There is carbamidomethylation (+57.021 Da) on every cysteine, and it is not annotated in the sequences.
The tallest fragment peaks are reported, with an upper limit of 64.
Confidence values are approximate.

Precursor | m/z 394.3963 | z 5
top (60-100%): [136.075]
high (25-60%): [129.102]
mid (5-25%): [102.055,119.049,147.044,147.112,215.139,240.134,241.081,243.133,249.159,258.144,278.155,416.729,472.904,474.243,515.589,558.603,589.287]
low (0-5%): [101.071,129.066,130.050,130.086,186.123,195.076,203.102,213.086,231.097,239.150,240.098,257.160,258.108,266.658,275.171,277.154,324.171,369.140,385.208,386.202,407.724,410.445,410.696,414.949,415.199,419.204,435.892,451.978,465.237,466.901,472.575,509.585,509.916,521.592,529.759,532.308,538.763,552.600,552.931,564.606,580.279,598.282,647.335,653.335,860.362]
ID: YLEEQKTEN[Deamidated]GKDKEQK
Conf.: 0.99
Other contenders: -
Mods: deamidation on N9; Theoretical neutral mass: 1966.9484 Da; Intensity explained: 73%; Protein: Thyroid hormone receptor-associated protein 3 (THRAP3, Q9Y2W1); Position in protein: 348-363; Observed mass: 1966.945 Da; Residues the ladder does not order: Y1-L2, E4-Q5, G10-K11, K13-E14
Fragment matches:
136.075  immonium Y
129.102  y1-H2O
249.159  a2
278.155  y7^3
416.729  y7^2
215.139  internal LE-CO
102.055  immonium E
474.243  y8^2
258.144  y2-NH3
147.112  y1
589.287  y10^2
243.133  internal LE
130.086  y1-NH3
564.606  y14^3
231.097  internal TE
257.160  y2-H2O
275.171  y2
647.335  y5
277.154  b2
101.071  immonium Q
324.171  y5^2
213.086  internal TE-H2O
529.759  y9-H2O^2
580.279  y10-H2O^2
538.763  y9^2
386.202  y3-H2O
186.123  internal GK
653.335  y11^2
532.308  y4
240.098  internal EQ-H2O
258.108  internal EQ
435.892  y11^3
465.237  y8-H2O^2
203.102  internal TE-CO
407.724  y7-H2O^2
521.592  y13^3
266.658  y4^2

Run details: The sample comes from Homo sapiens. Sample details: method: strong cation exchange fractionation; extract: strong cation exchange peptide fraction; fraction: SCX fraction 4. The digesting enzyme was trypsin. MS2 fragmentation method: HCD.